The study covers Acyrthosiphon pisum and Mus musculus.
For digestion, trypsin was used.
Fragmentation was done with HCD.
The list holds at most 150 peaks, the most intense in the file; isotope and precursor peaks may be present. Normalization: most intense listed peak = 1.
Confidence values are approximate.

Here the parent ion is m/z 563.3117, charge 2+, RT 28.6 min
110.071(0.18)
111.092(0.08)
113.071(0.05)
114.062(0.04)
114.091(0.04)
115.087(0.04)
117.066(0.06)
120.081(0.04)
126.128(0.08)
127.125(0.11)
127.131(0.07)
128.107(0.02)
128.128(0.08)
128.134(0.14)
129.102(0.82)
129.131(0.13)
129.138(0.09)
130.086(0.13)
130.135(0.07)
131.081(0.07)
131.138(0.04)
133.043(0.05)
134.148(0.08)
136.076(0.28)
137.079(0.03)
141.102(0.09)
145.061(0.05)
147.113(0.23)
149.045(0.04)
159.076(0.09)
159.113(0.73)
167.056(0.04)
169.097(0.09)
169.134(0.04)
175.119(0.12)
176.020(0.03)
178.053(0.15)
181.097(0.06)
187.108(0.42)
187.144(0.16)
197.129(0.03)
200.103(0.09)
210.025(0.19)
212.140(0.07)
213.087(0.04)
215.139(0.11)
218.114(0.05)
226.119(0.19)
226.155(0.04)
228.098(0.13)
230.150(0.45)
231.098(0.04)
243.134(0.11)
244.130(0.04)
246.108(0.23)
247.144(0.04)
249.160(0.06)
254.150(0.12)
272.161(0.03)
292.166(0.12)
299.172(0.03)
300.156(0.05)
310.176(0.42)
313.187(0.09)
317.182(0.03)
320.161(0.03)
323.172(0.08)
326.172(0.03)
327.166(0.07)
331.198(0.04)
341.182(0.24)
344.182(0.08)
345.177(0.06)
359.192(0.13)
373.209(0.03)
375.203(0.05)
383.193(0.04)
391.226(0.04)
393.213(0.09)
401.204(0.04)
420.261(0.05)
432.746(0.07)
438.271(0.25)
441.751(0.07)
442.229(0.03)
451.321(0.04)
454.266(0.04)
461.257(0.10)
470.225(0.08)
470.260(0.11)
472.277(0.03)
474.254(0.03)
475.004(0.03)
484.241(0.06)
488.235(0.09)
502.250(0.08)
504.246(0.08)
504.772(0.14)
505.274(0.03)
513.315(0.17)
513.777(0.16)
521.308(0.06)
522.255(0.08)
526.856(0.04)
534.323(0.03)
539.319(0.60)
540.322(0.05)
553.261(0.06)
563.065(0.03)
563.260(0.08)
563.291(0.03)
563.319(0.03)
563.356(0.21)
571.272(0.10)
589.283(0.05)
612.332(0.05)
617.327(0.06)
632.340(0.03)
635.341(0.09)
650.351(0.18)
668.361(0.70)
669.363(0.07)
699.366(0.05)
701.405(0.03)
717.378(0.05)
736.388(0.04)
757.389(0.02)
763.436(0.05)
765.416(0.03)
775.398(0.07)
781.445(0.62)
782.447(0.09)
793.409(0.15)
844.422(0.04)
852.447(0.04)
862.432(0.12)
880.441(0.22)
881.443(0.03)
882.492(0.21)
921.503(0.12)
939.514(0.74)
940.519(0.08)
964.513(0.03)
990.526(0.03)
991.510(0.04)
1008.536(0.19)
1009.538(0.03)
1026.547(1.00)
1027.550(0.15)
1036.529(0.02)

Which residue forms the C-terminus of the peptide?
K (lysine).

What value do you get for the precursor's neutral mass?
1124.609 Da, which is the difference m/z − 1.00728 multiplied by 2.

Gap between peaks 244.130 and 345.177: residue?
A gap of 101.047 fits threonine (T), residue mass 101.048.

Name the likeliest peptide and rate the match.
VSGTLETKYK - secure

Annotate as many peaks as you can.
147.113 y1 +K, 310.176 y2 +Y, 438.271 y3 +K, 539.319 y4 +T, 668.361 y5 +E, 781.445 y6 +L, 391.226 y6^2, 882.492 y7 +T, 441.751 y7^2, 939.514 y8 +G, 470.260 y8^2, 1026.547 y9 +S, 513.777 y9^2, 187.108 b2 +VS, 244.130 b3 +G, 345.177 b4 +T, 129.102 y1-18, 130.086 y1-17, 292.166 y2-18, 420.261 y3-18, 521.308 y4-18, 650.351 y5-18, 326.172 y5-17^2, 763.436 y6-18, 432.746 y7-18^2, 921.503 y8-18, 461.257 y8-18^2, 1008.536 y9-18, 504.772 y9-18^2, 169.097 b2-18, 226.119 b3-18, 327.166 b4-18, 159.113 a2, 317.182 a4, 117.066 int(SG-28), 131.081 int(GT-28), 145.061 int(SG), 159.076 int(GT), 187.144 int(TL-28), 197.129 int(TL-18), 212.140 int(TK-18), 213.087 int(ET-18), 215.139 int(TL), 228.098 int(SGT-18), 230.150 int(TK), 231.098 int(ET), 243.134 int(LE), 246.108 int(SGT), 254.150 int(GTL-18), 272.161 int(GTL), 341.182 int(ETK-18), 344.182 int(TLE), 359.192 int(ETK), 375.203 int(TKY-18), 393.213 int(TKY), 401.204 int(GTLE), 472.277 int(LETK), 522.255 int(ETKY), 136.076 imm(Y), 137.079 imm(Y) isotope, 505.274 y9-18^2 isotope, 540.322 y4 isotope, 669.363 y5 isotope, 782.447 y6 isotope, 940.519 y8 isotope, 1009.538 y9-18 isotope, 1027.550 y9 isotope

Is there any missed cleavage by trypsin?
The sequence shows 1: after K8.

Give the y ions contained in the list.
y1, y2, y3, y4, y5, y6, y7, y8 and y9.

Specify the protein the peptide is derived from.
Non-selective voltage-gated ion channel VDAC2 (Vdac2, Q60930, Mus musculus), residues 66 to 75.